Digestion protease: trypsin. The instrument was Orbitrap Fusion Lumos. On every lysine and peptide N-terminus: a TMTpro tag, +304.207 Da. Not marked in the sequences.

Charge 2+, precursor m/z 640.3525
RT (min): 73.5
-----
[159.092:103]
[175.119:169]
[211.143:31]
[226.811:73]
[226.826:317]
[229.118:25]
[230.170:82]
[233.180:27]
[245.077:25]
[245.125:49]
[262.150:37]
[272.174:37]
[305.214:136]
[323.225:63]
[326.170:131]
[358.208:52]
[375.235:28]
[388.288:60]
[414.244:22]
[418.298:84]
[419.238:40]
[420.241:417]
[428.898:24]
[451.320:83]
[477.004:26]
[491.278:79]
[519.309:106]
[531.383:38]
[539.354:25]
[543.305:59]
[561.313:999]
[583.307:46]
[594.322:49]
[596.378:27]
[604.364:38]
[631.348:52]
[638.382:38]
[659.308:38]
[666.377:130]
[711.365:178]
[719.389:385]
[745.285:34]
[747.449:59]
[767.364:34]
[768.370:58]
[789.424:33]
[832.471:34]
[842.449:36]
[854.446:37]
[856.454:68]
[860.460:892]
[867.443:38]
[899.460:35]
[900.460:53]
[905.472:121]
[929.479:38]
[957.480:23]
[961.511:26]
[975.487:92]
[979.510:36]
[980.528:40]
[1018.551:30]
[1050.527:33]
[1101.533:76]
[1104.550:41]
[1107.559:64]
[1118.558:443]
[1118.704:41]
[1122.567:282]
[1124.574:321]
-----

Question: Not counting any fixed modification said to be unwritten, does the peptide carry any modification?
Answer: Yes, it has deamidation on N1.

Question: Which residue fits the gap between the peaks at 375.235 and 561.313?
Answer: Observed 186.078, residue mass 186.079, matched to tryptophan (W).

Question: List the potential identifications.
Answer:
1) N[+0.9840]AIDWLSR	0.99

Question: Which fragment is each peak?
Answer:
| m/z | ion |
|---|---|
| 159.092 | imm(W) |
| 175.119 | y1 |
| 229.118 | int ID |
| 245.125 | y2-NH3 |
| 262.150 | y2 |
| 305.214 | tag ion |
| 358.208 | y3-NH3 |
| 375.235 | y3 |
| 420.241 | b1 |
| 491.278 | b2 |
| 543.305 | y4-H2O |
| 561.313 | y4 |
| 604.364 | b3 |
| 631.348 | prec-H2O 2+ |
| 659.308 | y5-NH3 |
| 719.389 | b4 |
| 789.424 | y6 |
| 842.449 | y7-H2O |
| 860.460 | y7 |
| 905.472 | b5 |
| 1018.551 | b6 |

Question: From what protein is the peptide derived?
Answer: Putative oxidoreductase (Bd1754, Q6MM85), residues 92 to 99.

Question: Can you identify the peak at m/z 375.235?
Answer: mz=375.235; ion=y3; description=the last 3 residues (LSR), charge 1+

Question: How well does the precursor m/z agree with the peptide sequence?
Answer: Computed m/z 640.3519, giving +0.9 ppm error.